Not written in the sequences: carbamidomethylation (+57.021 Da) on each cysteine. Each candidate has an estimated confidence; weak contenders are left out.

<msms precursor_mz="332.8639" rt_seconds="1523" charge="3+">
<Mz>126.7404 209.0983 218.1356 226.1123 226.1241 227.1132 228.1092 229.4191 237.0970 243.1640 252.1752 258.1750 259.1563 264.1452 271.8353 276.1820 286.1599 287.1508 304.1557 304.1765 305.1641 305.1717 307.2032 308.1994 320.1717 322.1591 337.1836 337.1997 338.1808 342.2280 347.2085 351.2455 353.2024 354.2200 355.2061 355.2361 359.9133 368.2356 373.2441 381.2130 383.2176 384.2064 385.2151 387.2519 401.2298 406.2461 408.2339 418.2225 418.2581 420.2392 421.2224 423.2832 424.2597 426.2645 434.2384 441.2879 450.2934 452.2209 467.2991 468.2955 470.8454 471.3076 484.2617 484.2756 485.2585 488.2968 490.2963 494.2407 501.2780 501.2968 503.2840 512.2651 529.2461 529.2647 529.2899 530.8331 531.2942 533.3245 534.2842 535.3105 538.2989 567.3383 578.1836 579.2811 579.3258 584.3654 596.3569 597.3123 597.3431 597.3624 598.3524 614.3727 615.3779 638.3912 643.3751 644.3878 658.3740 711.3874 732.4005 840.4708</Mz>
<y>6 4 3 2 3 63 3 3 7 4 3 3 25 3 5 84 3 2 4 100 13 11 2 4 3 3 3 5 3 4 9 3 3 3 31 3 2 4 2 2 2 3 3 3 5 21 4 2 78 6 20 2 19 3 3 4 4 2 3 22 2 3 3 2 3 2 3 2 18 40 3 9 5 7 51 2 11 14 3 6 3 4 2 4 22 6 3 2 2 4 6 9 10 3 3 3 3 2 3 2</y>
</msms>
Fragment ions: 227.1132 [y2]; 355.2061 [y3]; 468.2955 [y4]; 596.3569 [y5]; 347.2085 [y6++]; 840.4708 [y7]; 304.1765 [b2]; 401.2298 [b3]; 529.2899 [b4]; 337.1997 [y3-H2O]; 338.1808 [y3-NH3]; 579.3258 [y5-NH3]; 287.1508 [b2-NH3]; 383.2176 [b3-H2O]; 384.2064 [b3-NH3]; 512.2651 [b4-NH3]; 276.1820 [a2]; 501.2968 [a4]; 467.2991 [internal PQIK]
Assignment: RFPQIKAH (0.99)
Mods: none | Elemental formula: C46H73N15O10 | Monoisotopic mass: 995.5665 Da | Share of listed intensity explained: 49% | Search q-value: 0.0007 | Order taken from the database: A7-H8

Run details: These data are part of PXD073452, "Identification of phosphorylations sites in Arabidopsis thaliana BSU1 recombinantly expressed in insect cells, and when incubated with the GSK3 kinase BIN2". The origin of the sample is Arabidopsis thaliana. Proteins were digested with chymotrypsin.